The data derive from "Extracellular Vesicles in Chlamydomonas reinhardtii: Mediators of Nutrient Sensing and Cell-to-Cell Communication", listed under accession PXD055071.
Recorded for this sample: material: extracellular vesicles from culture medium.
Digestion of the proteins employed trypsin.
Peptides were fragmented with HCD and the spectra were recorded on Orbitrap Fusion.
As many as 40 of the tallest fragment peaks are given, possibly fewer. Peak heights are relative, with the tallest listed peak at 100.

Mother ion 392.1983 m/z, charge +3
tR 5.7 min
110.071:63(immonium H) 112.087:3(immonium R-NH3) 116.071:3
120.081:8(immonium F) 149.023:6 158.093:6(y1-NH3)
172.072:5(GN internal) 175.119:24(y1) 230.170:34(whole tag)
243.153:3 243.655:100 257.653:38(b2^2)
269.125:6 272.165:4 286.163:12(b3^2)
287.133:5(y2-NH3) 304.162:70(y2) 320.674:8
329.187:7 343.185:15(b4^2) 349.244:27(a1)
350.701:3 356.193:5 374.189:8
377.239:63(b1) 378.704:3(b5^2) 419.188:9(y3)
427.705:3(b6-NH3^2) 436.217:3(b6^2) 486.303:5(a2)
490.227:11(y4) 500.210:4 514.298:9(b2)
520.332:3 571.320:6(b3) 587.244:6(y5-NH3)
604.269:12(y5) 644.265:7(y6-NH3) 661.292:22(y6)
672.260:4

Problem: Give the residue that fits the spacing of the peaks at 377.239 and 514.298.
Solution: A residue mass of 137.059, that of histidine (H), matches the observed gap of 137.059.

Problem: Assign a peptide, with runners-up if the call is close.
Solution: [TMT6plex]-FHGNADER, probability 0.99

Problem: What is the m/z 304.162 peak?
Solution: Peak at m/z 304.162, assigned y2: the last 2 residues (ER), charge 1+.

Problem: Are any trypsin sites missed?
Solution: No, none.